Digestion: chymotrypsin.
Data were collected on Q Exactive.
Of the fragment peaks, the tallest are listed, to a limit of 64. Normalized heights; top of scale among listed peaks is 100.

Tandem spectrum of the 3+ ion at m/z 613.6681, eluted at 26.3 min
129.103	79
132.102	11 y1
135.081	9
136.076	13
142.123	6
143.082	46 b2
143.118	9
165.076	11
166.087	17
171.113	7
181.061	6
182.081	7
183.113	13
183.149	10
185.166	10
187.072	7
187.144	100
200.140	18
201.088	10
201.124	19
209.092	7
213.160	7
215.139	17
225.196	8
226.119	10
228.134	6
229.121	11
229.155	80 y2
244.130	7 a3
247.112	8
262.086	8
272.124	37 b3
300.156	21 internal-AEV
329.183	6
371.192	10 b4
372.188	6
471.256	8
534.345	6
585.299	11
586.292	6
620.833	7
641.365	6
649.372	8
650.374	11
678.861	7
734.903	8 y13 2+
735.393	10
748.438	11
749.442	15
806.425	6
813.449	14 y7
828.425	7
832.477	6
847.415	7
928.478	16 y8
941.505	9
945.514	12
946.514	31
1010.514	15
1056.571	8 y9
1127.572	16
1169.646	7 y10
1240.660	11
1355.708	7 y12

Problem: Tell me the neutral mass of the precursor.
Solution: Take the m/z, subtract 1.00728, multiply what remains by 3, and you get 1837.982 Da.

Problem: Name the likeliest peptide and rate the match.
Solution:
* AAEVLGELKDERAVEPL - 99%
Apparently also in the isolation window: TINM[Oxidation]VDRVLF, charge 2, m/z 612.33; its peaks: 166.09 y1 | 215.14 b2 | 329.18 b3 | 534.35 y4 | 649.37 y5 | 748.44 y6